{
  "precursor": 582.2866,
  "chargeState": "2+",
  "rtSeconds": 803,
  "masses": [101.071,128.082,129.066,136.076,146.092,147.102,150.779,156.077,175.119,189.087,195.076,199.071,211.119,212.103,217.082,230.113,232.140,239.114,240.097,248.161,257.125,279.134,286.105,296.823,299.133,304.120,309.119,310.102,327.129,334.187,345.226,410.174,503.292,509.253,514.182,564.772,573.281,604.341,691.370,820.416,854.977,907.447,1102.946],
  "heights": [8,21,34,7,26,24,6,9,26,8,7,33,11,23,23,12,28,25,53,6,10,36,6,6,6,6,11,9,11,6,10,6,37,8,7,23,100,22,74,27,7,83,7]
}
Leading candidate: QQSESTGTIGR
Assignment confidence: 99%
Formula: C45H78N16O20 | Backbone bonds with an ion: 8 of 10 | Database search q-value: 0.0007 | Stretches of unproven order: G7-T8
Fragment ions:
175.119  y1 +R
232.140  y2 +G
345.226  y3 +I
503.292  y5 +GT
604.341  y6 +T
691.370  y7 +S
820.416  y8 +E
907.447  y9 +S
257.125  b2 +QQ
509.253  y10-H2O^2
239.114  b2-H2O
240.097  b2-NH3
327.129  b3-NH3
101.071  a1
573.281  prec-H2O^2
189.087  internal-ST
199.071  internal-SE-H2O
217.082  internal-SE

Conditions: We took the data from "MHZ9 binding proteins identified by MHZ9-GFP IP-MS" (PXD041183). Sample species: Oryza sativa. Sample details: material: etiolated seedlings; treatment: ethylene; dose: 10 μL/L; time: 8 h ethylene, 2-day-old seedlings; extract: GFP-Trap immunoprecipitation. Digested with trypsin. Acquisition was done on Q Exactive.